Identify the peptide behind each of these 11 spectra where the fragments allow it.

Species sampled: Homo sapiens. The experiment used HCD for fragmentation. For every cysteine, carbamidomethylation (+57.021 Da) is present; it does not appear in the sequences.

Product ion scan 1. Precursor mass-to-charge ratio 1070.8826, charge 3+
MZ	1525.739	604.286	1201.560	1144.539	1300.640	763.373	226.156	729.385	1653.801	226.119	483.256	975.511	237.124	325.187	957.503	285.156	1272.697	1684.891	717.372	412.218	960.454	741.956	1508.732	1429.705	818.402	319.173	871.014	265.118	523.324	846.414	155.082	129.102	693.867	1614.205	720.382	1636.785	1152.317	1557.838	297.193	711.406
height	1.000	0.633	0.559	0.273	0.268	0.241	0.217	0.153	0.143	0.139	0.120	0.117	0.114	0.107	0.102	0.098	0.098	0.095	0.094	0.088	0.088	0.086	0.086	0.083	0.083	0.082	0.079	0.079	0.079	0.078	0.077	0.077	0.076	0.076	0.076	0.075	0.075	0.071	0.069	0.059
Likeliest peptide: YTPKPTVSTPTVNAVQPGAVGPSNELPGMSGR with an M+1 precursor
Estimated confidence: highly likely, 90%
Mods: none | Theoretical neutral mass: 3208.6187 Da | Share of listed intensity explained: 86% | Cleavages seen: 14 of 31 | Source protein: Synaptopodin-2 (SYNPO2, Q9UMS6) | Organism: Homo sapiens | Measured neutral mass: 3209.626 Da (M+1 peak) | Order not shown by the fragments: Y1-T2, P3-T9, P10-N13, P17-A19, P22-S23, P27-M29, S30-R32
Marked peaks: internal PG (155.082); internal QP (226.119); internal PK (226.156); a2+ (237.124); b2+ (265.118); b5-H2O++ (285.156); y3+ (319.173); internal VQP (325.187); internal PTVN (412.218); internal PTVNA (483.256); internal PKPTV (523.324); y6+ (604.286); b13++ (693.867); y7+ (717.372); b14-H2O++ (720.382); b14++ (729.385); y16++ (763.373); y17-H2O++ (818.402); y8+ (846.414); b9-H2O+ (957.503); y9+ (960.454); b9+ (975.511); y11+ (1144.539); y12+ (1201.560); y13+ (1300.640); y16+ (1525.739); y17-NH3+ (1636.785); y17+ (1653.801); b16+ (1684.891)

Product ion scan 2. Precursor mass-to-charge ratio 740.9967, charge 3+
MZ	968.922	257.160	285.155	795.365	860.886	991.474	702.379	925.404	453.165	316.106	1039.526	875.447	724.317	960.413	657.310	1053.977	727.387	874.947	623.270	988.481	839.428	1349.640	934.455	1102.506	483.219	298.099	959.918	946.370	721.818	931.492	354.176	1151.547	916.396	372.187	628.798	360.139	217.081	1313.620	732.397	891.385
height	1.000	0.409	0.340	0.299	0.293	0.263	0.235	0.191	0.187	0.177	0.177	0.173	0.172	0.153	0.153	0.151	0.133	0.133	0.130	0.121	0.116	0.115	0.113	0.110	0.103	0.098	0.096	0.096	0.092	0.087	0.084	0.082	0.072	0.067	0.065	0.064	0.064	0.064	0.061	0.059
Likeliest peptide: (carb)-AGISEMFEGHQGPITGIHCH
Estimated confidence: almost certain, 99%
Mods: carbamylation on the N-terminus | Theoretical neutral mass: 2219.9841 Da | Share of listed intensity explained: 74% | Cleavages seen: 13 of 19 | Source protein: Cytoplasmic dynein 1 intermediate chain 2 (DYNC1I2, Q13409) | Organism: Homo sapiens | Measured neutral mass: 2219.968 Da | Order not shown by the fragments: G2-I3, F7-E8, H10-Q11, P13-I14, G16-I17, C19-H20
Marked peaks: internal SE (217.081); a3+ (257.160); b3+ (285.155); y2-H2O+ (298.099); y2+ (316.106); b4-H2O+ (354.176); b4+ (372.187); y3+ (453.165); b5-H2O+ (483.219); y5+ (623.270); y11++ (628.798); y12++ (657.310); y6+ (724.317); y14++ (795.365); y15++ (860.886); y16-H2O++ (916.396); y16++ (925.404); y8+ (934.455); y17-H2O++ (959.918); y17-NH3++ (960.413); y17++ (968.922); y9+ (991.474); y19++ (1053.977); y10-NH3+ (1102.506); y12+ (1313.620)

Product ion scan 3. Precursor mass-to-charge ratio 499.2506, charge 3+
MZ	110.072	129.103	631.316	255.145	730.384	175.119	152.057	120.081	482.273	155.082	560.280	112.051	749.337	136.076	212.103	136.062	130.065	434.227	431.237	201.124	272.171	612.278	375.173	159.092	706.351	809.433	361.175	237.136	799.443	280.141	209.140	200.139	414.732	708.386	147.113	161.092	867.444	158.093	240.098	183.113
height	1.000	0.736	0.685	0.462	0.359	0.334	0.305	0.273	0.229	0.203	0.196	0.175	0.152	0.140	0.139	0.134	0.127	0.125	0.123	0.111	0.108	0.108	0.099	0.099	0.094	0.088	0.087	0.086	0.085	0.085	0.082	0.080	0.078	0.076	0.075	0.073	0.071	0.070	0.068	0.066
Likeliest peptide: (carb)-KWEAAHVAEQQR
Estimated confidence: almost certain, 99%
Mods: carbamylation on the N-terminus | Theoretical neutral mass: 1494.7328 Da | Share of listed intensity explained: 48% | Cleavages seen: 6 of 11 | Measured neutral mass: 1494.730 Da | Order not shown by the fragments: K1-A5
Marked peaks: immonium H (110.072); y1-NH3+ (158.093); immonium W (159.092); y1+ (175.119); internal HV-CO (209.140); internal HV (237.136); internal AAH (280.141); b6-NH3++ (375.173); y3+ (431.237); y7++ (434.227); y4+ (560.280); b5-NH3+ (612.278); y5+ (631.316); y6+ (730.384); b6-NH3+ (749.337); y7+ (867.444)

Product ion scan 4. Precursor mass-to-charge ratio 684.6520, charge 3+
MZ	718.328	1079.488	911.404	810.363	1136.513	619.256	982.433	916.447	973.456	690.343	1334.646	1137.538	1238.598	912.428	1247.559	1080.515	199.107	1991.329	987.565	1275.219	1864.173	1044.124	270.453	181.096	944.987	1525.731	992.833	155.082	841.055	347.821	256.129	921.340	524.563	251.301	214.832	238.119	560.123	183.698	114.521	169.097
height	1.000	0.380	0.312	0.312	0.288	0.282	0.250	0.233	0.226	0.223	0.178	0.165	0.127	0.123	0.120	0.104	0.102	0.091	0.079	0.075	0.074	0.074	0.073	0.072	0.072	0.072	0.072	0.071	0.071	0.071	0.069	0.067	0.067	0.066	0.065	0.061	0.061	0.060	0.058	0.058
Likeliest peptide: ASRGCSVPTGPATTICSSDK
Estimated confidence: highly likely, 90%
Mods: only the fixed ones | Theoretical neutral mass: 2050.9412 Da | Share of listed intensity explained: 65% | Cleavages seen: 7 of 19 | Source protein: Keratin-associated protein 3-3 (KRTAP3-3, Q9BYR6) | Organism: Homo sapiens | Measured neutral mass: 2050.934 Da | Order not shown by the fragments: A1-S6, P8-T9, T14-K20
Marked peaks: internal GP (155.082); internal PA (169.097); internal PT-H2O (181.096); internal PT (199.107); internal PTG-H2O (238.119); internal PTG (256.129); b6+ (619.256); b7+ (718.328); y7+ (810.363); y8+ (911.404); b9+ (916.447); b10+ (973.456); y9+ (982.433); y10+ (1079.488); y11+ (1136.513); y13+ (1334.646)

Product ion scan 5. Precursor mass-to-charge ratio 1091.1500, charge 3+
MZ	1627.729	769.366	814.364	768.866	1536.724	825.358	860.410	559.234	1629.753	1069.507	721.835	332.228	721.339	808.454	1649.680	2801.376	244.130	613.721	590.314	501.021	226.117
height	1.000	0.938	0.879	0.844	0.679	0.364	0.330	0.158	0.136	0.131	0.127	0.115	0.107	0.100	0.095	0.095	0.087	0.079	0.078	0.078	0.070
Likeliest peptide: (ac)-MDDFAAFVEKCCKADDKETCFAEEGKK
Estimated confidence: about even, 55%
Measured neutral mass: 3270.428 Da
Marked peaks: y3+ (332.228); y5+ (590.314); y12++ (721.339); y12++ iso1 (721.835); y14++ (814.364); y9+ (1069.507); y14+ (1627.729)

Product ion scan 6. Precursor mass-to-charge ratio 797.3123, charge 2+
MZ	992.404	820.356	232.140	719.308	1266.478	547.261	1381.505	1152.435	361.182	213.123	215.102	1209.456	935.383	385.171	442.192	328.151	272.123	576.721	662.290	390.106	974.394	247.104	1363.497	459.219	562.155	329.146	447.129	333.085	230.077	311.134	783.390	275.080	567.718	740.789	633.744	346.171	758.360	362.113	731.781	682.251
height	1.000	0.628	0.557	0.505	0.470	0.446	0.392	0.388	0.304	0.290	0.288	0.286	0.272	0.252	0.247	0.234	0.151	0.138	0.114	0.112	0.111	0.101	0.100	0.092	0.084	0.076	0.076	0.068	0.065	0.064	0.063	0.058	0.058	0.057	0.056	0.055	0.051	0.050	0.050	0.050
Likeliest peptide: (ac)-AVDGGCGDTGDWEGR
Estimated confidence: almost certain, 99%
Mods: acetylation on the N-terminus | Theoretical neutral mass: 1592.6161 Da | Share of listed intensity explained: 92% | Cleavages seen: 13 of 14 | Source protein: NEDD8-activating enzyme E1 catalytic subunit (UBA3, Q8TBC4) | Organism: Homo sapiens | Measured neutral mass: 1592.610 Da | Order not shown by the fragments: G14-R15
Marked peaks: b2+ (213.123); internal VD (215.102); internal DGG (230.077); y2+ (232.140); internal VDG (272.123); internal GGC (275.080); b3+ (328.151); internal VDGG (329.146); internal CGD (333.085); y3+ (361.182); b4+ (385.171); internal DGGC (390.106); b5+ (442.192); y4+ (547.261); y10-H2O++ (567.718); y10++ (576.721); y12++ (633.744); y5+ (662.290); y13-H2O++ (682.251); y6+ (719.308); y14-H2O++ (731.781); y14++ (740.789); y7+ (820.356); y8+ (935.383); y9-H2O+ (974.394); y9+ (992.404); y10+ (1152.435); y11+ (1209.456); y12+ (1266.478); y13-H2O+ (1363.497); y13+ (1381.505)

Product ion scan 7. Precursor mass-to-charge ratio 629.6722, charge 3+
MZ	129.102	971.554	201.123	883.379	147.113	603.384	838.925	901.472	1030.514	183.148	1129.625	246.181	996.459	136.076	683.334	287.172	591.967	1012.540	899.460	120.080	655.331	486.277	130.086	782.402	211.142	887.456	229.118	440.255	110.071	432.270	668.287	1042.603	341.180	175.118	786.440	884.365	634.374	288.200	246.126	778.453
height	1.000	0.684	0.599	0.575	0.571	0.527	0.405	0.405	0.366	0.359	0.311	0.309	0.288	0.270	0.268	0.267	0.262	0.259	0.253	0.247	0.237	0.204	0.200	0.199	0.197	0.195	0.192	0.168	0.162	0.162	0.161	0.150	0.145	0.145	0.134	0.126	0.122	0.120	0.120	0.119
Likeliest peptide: LPPDKVQLLSQYDNEK
Estimated confidence: highly likely, 90%
Mods: none | Theoretical neutral mass: 1885.9785 Da | Share of listed intensity explained: 41% | Cleavages seen: 7 of 15 | Source protein: Formin-like protein 1 (FMNL1, O95466) | Organism: Homo sapiens | Measured neutral mass: 1885.995 Da | Order not shown by the fragments: P3-Q7, S10-Q11, Y12-E15
Marked peaks: y1-H2O+ (129.102); y1-NH3+ (130.086); immonium Y (136.076); y1+ (147.113); a2+ (183.148); b2+ (211.142); internal PDK (341.180); y15+++ (591.967); y5+ (668.287); b7+ (778.453); y14++ (838.925); y7+ (883.379); y15++ (887.456); y8+ (996.459)

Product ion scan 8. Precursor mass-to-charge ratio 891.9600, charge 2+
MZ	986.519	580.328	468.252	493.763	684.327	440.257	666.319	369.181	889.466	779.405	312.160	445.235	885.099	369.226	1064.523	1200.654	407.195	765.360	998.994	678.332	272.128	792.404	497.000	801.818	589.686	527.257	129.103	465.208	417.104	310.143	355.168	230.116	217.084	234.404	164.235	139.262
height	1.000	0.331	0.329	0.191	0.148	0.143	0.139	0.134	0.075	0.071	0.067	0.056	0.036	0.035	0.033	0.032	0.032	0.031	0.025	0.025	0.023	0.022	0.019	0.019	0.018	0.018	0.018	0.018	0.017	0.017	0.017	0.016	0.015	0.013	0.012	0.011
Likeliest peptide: (pyro)-QSLGVDTLPPPDPNPPR
Estimated confidence: almost certain, 99%
Mods: cyclisation to pyroglutamate on the N-terminus | Theoretical neutral mass: 1781.8948 Da | Share of listed intensity explained: 90% | Cleavages seen: 10 of 16 | Source protein: Amyloid beta A4 precursor protein-binding family B member 1-interacting protein (APBB1IP, Q7Z5R6) | Organism: Homo sapiens | Measured neutral mass: 1781.905 Da | Order not shown by the fragments: Q1-L3, P11-D12, P13-N14, P15-R17
Marked peaks: internal DT (217.084); internal GVD (272.128); internal PPD (310.143); b3+ (312.160); b4+ (369.181); y3+ (369.226); internal PPPD (407.195); a5+ (440.257); y8++ (445.235); b5+ (468.252); y9++ (493.763); y5+ (580.328); b7-H2O+ (666.319); y6-NH3+ (678.332); b7+ (684.327); b8-H2O+ (779.405); y7+ (792.404); y8+ (889.466); y9+ (986.519); y11+ (1200.654)

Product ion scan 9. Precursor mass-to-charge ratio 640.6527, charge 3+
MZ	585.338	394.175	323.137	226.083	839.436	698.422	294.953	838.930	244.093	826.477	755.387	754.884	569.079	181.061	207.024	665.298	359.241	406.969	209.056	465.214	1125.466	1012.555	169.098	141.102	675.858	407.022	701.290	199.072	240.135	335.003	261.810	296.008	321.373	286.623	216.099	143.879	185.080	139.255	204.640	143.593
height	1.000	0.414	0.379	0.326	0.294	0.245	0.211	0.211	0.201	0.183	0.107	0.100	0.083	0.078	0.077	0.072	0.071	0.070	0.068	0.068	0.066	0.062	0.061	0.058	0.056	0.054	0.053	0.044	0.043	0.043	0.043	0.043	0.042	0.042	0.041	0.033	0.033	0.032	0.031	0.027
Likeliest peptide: Q(deam)NPAASSNHWQIPELAR
Estimated confidence: highly likely, 90%
Also possible: QN(deam)PAASSNHWQIPELAR (less likely, 5%)
Mods: deamidation on Q1 | Theoretical neutral mass: 1918.9286 Da | Share of listed intensity explained: 76% | Cleavages seen: 8 of 16 | Source protein: Dual specificity protein kinase TTK (TTK, P33981) | Organism: Homo sapiens | Measured neutral mass: 1918.936 Da | Order not shown by the fragments: Q1-N2, P3-A4, A5-S6, S7-H9, P13-E14, L15-R17
Marked peaks under the best match: internal PA-CO (141.102); internal PA (169.098); a2+ (216.099); b2-H2O+ (226.083); internal PAA (240.135); b2+ (244.093); b3-H2O+ (323.137); y3+ (359.241); b4-H2O+ (394.175); b5-H2O+ (465.214); y5+ (585.338); y11++ (675.858); y6+ (698.422); y13++ (754.884); y13++ iso1 (755.387); y7+ (826.477); y15++ (838.930); y15++ iso1 (839.436); y8+ (1012.555)

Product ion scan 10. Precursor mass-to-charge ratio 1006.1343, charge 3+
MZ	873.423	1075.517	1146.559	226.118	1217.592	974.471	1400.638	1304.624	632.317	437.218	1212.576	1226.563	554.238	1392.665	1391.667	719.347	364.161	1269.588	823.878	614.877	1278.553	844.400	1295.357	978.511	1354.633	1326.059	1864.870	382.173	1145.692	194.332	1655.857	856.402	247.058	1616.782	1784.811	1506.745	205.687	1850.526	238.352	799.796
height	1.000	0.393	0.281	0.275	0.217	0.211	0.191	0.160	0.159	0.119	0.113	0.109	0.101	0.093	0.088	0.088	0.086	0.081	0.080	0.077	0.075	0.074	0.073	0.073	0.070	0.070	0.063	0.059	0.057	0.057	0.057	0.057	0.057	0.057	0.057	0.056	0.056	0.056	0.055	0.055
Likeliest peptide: MGPPGTGFHGSTVSSPQSSAATTPGSPSLCR
Estimated confidence: highly likely, 90%
Mods: only the fixed ones | Theoretical neutral mass: 3015.3815 Da | Share of listed intensity explained: 68% | Cleavages seen: 11 of 30 | Source protein: Tensin-1 (TNS1, Q9HBL0) | Organism: Homo sapiens | Measured neutral mass: 3015.381 Da | Order not shown by the fragments: M1-V13, P16-Q17, P24-G25, P27-R31
Marked peaks: internal PQ (226.118); y8++ (437.218); y5+ (632.317); y6+ (719.347); y8-NH3+ (856.402); y8+ (873.423); y9+ (974.471); y10+ (1075.517); y11+ (1146.559); y12+ (1217.592); b13+ (1226.563); y13+ (1304.624); y14+ (1391.667); y14+ iso1 (1392.665); b15+ (1400.638); y16+ (1616.782)

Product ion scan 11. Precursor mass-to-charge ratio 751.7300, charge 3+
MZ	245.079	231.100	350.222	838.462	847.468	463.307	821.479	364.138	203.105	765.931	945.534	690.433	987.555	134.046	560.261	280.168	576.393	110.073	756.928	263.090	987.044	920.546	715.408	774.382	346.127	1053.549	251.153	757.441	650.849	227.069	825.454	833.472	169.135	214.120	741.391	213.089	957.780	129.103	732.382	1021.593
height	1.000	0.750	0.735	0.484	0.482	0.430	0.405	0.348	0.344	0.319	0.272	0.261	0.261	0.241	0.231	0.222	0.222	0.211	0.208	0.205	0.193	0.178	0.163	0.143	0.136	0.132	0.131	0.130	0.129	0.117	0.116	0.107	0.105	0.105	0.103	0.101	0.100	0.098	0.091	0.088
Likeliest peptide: LVHILNMVTGTIHTYPVTED
Estimated confidence: almost certain, 99%
Mods: none | Theoretical neutral mass: 2252.1511 Da | Share of listed intensity explained: 81% | Cleavages seen: 13 of 19 | Source protein: Inhibitor of nuclear factor kappa-B kinase subunit beta (IKBKB, O14920) | Organism: Homo sapiens | Measured neutral mass: 2252.168 Da | Order not shown by the fragments: L1-H3, G10-H13, P16-V17
Marked peaks: immonium H (110.073); y1+ (134.046); internal TE-CO (203.105); internal TE-H2O (213.089); internal TE (231.100); y2-H2O+ (245.079); internal HI (251.153); y2+ (263.090); y3-H2O+ (346.127); b3+ (350.222); y3+ (364.138); b4+ (463.307); y5+ (560.261); b5+ (576.393); b6+ (690.433); b13++ (715.408); b14-H2O++ (756.928); b14++ (765.931); b7+ (821.479); b15-H2O++ (838.462); b15++ (847.468); b8+ (920.546); b17++ (945.534); b18-H2O++ (987.044); b9+ (1021.593)